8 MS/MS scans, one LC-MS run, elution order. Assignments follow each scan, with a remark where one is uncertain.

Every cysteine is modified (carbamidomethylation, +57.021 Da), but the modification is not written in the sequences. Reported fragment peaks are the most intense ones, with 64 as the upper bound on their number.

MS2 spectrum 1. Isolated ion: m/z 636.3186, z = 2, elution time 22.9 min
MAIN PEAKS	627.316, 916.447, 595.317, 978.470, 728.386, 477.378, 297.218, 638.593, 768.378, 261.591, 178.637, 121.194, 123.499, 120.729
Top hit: QQVSTTM[Oxidation]VFSK (60%)
Peak identities:
* 627.316 = y5
* 916.447 = y8

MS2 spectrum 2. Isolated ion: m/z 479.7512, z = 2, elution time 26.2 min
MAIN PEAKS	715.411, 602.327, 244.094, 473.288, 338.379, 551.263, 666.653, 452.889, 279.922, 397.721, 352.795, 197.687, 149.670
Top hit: DQLEANLR (90%)
Peak identities:
* 244.094 = b2
* 473.288 = y4
* 602.327 = y5
* 715.411 = y6

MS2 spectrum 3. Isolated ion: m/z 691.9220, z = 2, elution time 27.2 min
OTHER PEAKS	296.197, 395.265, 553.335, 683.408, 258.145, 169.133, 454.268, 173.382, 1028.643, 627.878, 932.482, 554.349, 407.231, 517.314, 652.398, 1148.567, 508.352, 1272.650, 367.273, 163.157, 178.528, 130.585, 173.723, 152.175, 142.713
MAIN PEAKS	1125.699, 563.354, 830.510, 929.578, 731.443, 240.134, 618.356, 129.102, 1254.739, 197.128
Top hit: KEPVVVITTGALR (99%)
Peak identities:
* 169.133 = internal PV-CO
* 197.128 = internal PV
* 240.134 = b2-H2O
* 258.145 = b2
* 296.197 = internal PVV
* 395.265 = internal PVVV
* 454.268 = b4
* 508.352 = internal PVVVI
* 517.314 = y5
* 553.335 = b5
* 554.349 = y11-H2O(2+)
* 563.354 = y11(2+)
* 618.356 = y6
* 627.878 = y12(2+)
* 652.398 = b6
* 683.408 = p-NH3(2+)
* 731.443 = y7
* 830.510 = y8
* 929.578 = y9
* 1028.643 = y10
* 1125.699 = y11
* 1254.739 = y12

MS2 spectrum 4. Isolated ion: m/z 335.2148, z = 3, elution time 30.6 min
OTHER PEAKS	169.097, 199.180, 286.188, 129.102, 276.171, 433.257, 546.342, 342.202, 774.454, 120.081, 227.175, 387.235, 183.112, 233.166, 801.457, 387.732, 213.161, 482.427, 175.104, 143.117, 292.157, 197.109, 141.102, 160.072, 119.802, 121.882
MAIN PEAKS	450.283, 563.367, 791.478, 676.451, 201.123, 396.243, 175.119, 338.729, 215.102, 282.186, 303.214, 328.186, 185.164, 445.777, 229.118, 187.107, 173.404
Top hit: IVDLLFKR (99%)
Peak identities:
* 120.081 = F immonium
* 175.119 = y1
* 185.164 = a2
* 187.107 = internal VD-CO
* 199.180 = internal LL-CO
* 201.123 = internal DL-CO
* 213.161 = b2
* 215.102 = internal VD
* 227.175 = internal LL
* 229.118 = internal DL
* 276.171 = internal FK
* 282.186 = y4(2+)
* 286.188 = y2-NH3
* 303.214 = y2
* 328.186 = b3
* 338.729 = y5(2+)
* 342.202 = internal DLL
* 387.235 = y6-H2O(2+)
* 387.732 = y6-NH3(2+)
* 396.243 = y6(2+)
* 433.257 = y3-NH3
* 445.777 = y7(2+)
* 450.283 = y3
* 546.342 = y4-NH3
* 563.367 = y4
* 676.451 = y5
* 774.454 = y6-NH3
* 791.478 = y6

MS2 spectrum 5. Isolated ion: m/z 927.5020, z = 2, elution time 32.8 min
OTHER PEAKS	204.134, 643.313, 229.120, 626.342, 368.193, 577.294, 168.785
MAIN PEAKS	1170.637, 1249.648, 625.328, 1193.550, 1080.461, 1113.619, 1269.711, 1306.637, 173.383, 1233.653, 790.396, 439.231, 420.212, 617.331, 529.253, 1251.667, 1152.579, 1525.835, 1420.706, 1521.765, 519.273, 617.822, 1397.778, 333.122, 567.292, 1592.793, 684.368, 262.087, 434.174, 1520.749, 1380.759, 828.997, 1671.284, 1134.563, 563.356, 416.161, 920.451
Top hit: GTVAGAQVGPLIDQDALTK (90%)
Peak identities:
* 368.193 = b5-H2O
* 439.231 = b6-H2O
* 567.292 = b7-H2O
* 626.342 = y12-H2O(2+)
* 684.368 = b8
* 790.396 = y7
* 1113.619 = y10
* 1170.637 = y11
* 1269.711 = y12
* 1380.759 = y13-NH3
* 1397.778 = y13
* 1525.835 = y15

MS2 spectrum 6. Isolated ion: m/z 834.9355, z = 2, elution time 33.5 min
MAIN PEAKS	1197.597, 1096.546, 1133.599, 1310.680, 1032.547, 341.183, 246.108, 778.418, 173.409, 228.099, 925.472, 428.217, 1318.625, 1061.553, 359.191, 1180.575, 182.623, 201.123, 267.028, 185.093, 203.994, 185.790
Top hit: TGSILTGNFAM[Oxidation]ATQIK (90%)
Peak identities:
* 201.123 = internal SI
* 228.099 = b3-H2O
* 246.108 = b3
* 341.183 = b4-H2O
* 359.191 = b4
* 778.418 = y7
* 925.472 = y8
* 1032.547 = y10-CH4SO
* 1096.546 = y10
* 1133.599 = y11-CH4SO
* 1180.575 = b12
* 1197.597 = y11
* 1310.680 = y12

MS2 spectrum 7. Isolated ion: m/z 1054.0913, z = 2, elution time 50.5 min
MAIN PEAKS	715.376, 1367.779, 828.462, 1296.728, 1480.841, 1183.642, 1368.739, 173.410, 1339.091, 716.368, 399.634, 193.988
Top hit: STPELVLAINQLLPQLSDR (90%)
Peak identities:
* 715.376 = y6
* 828.462 = y7
* 1183.642 = y10
* 1296.728 = y11
* 1367.779 = y12
* 1480.841 = y13

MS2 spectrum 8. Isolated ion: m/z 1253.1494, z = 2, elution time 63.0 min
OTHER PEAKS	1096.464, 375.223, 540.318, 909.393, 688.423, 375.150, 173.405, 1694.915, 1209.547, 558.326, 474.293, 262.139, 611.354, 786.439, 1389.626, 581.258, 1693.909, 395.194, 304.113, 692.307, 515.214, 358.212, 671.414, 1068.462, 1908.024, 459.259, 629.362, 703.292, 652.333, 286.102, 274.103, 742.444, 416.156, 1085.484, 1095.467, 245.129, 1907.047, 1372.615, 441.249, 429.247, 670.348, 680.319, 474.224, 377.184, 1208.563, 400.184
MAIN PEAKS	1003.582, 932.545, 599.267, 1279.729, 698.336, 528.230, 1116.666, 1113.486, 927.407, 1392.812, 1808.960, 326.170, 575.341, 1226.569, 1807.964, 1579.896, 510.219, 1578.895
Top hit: [Gln->pyro-Glu]-QITSDAVNDWLYIAPFITVIDK (99%)
Peak identities:
* 245.129 = internal PF
* 262.139 = y2
* 274.103 = internal SDA
* 286.102 = internal TSD-H2O
* 304.113 = internal TSD
* 326.170 = b3
* 358.212 = internal PFI
* 375.150 = internal TSDA
* 375.223 = y3
* 395.194 = b4-H2O
* 400.184 = internal DAVN
* 416.156 = internal NDW
* 429.247 = internal IAPF
* 459.259 = internal PFIT
* 474.293 = y4
* 510.219 = b5-H2O
* 528.230 = b5
* 558.326 = internal PFITV
* 575.341 = y5
* 581.258 = b6-H2O
* 599.267 = b6
* 671.414 = internal PFITVI
* 680.319 = b7-H2O
* 688.423 = y6
* 698.336 = b7
* 909.393 = b9-H2O
* 927.407 = b9
* 932.545 = y8
* 1003.582 = y9
* 1085.484 = a10
* 1095.467 = b10-H2O
* 1096.464 = b10-NH3
* 1113.486 = b10
* 1116.666 = y10
* 1208.563 = b11-H2O
* 1209.547 = b11-NH3
* 1226.569 = b11
* 1279.729 = y11
* 1372.615 = b12-NH3
* 1389.626 = b12
* 1392.812 = y12
* 1578.895 = y13
* 1579.896 = y13+i
* 1693.909 = y14
* 1694.915 = y14+i
* 1807.964 = y15
* 1808.960 = y15+i
* 1907.047 = y16

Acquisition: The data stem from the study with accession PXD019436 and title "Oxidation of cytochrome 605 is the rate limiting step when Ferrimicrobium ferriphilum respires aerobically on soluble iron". Organism: Ferrimicrobium acidiphilum DSM 19497. Proteolytic enzyme: trypsin. Acquired on Orbitrap Fusion with HCD.